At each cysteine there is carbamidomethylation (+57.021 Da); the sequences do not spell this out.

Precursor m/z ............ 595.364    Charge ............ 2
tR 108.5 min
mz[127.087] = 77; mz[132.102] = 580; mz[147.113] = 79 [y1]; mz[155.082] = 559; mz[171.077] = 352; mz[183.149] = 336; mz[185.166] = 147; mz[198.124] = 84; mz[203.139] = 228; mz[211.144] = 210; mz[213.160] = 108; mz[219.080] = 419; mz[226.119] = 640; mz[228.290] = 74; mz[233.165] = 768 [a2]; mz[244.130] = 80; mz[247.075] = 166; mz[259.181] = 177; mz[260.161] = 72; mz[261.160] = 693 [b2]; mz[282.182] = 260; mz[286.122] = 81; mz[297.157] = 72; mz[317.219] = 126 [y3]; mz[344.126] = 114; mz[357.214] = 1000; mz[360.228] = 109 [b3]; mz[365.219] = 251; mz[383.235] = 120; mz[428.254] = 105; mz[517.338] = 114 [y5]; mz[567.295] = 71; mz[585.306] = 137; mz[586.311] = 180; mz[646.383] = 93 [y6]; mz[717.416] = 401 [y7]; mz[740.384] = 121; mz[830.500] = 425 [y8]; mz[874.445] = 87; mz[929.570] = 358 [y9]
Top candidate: FLVLAESLGLK
Confidence in the match: firm
Monoisotopic mass: 1188.7118 Da
Explained intensity: 31%
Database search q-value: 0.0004
Order not shown by the fragments: F1-L2, S7-L8, G9-L10

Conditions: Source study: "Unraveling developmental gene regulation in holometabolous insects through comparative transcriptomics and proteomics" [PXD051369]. Sample species: Bombyx mori. Conditions of this sample: material: whole animal; time: egg, freshly laid (white); stage: egg. Protease: trypsin. Spectra from Orbitrap Exploris 480, fragmentation method HCD.